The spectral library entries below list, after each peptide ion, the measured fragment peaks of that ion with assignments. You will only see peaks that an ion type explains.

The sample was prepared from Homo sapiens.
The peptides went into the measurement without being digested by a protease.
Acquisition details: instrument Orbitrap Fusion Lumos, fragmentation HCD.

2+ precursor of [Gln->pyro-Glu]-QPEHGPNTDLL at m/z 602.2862
132.102 [0.13] (y1)
201.123 [0.04] (int DL-28)
209.092 [0.02] (b2)
217.082 [0.04] (int TD)
229.118 [0.02] (int DL)
245.186 [0.09] (y2)
372.159 [0.03] (b7^2+)
413.678 [0.10] (b8-18^2+)
422.683 [0.07] (b8^2+)
447.198 [0.04] (a4)
471.191 [0.09] (b9-18^2+)
471.687 [0.09] (b9-17^2+)
475.194 [0.10] (b4)
532.215 [0.11] (b5)
629.267 [0.02] (b6)
743.311 [0.19] (b7)
826.348 [0.06] (b8-18)
844.359 [0.04] (b8)
941.375 [0.08] (b9-18)
942.364 [0.07] (b9-17)
959.386 [1.00] (b9)
1044.475 [0.06] (a10)
1054.460 [0.02] (b10-18)
1055.453 [0.02] (b10-17)
1072.470 [0.19] (b10)
Reliability: very strong

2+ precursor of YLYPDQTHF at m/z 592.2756
120.081 [0.25] (Imm-F)
136.076 [1.00] (Imm-Y)
166.086 [0.11] (y1)
249.160 [0.87] (a2)
277.155 [0.46] (b2)
303.146 [0.19] (y2)
372.670 [0.24] (y6^2+)
404.193 [0.10] (y3)
454.201 [0.18] (y7^2+)
514.238 [0.07] (y4-18)
515.225 [0.06] (y4-17)
532.248 [0.08] (y4)
579.253 [0.09] (int PDQTH)
647.280 [0.14] (y5)
726.323 [0.10] (y6-18)
744.332 [0.87] (y6)
863.401 [0.09] (b7-18)
907.394 [0.43] (y7)
Reliability: very strong

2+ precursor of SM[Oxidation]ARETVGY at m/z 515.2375
136.076 [0.40] (Imm-Y)
171.077 [0.08] (b2-64)
182.081 [0.84] (y1)
235.075 [0.08] (b2)
239.103 [0.96] (y2)
346.655 [0.14] (b6^2+)
483.238 [0.08] (parent-64^2+)
591.256 [0.10] (b5)
628.307 [0.09] (b6-64)
664.309 [0.07] (a6)
674.292 [0.15] (b6-18)
692.301 [0.50] (b6)
727.372 [0.21] (b7-64)
763.377 [0.46] (a7)
784.394 [0.27] (b8-64)
791.371 [1.00] (b7)
795.400 [0.38] (y7)
848.393 [0.63] (b8)
Reliability: very strong

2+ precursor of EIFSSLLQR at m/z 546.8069
120.081 [0.46] (Imm-F)
175.119 [0.06] (y1)
207.113 [0.08] (int FS-28)
215.139 [0.64] (a2)
217.097 [0.04] (int FS-18)
225.123 [0.04] (b2-18)
235.108 [0.05] (int FS)
243.134 [0.17] (b2)
303.178 [0.10] (y2)
372.192 [0.10] (b3-18)
416.261 [0.19] (y3)
425.742 [0.03] (y7^2+)
529.345 [0.17] (y4)
616.378 [0.40] (y5)
685.398 [0.03] (y6-18)
703.410 [0.73] (y6)
832.468 [0.04] (y7-18)
833.459 [0.03] (y7-17)
850.478 [1.00] (y7)
Reliability: very strong

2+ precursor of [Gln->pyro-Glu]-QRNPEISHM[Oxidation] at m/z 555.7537
110.071 [0.28] (Imm-H)
166.053 [0.14] (y1)
225.098 [0.06] (int SH)
239.114 [0.11] (y2-64)
303.112 [0.16] (y2)
326.146 [0.06] (y3-64)
382.184 [0.08] (b3)
390.144 [0.12] (y3)
464.225 [0.11] (b8-18^2+)
473.229 [0.18] (b8^2+)
503.227 [0.05] (y4)
523.754 [1.00] (parent-64^2+)
546.745 [0.12] (parent-18^2+)
608.279 [0.21] (b5)
721.362 [0.26] (b6)
729.321 [0.05] (y6)
780.397 [0.05] (a7)
790.385 [0.16] (b7-18)
808.396 [0.46] (b7)
917.456 [0.05] (a8)
945.450 [0.16] (b8)
Reliability: very strong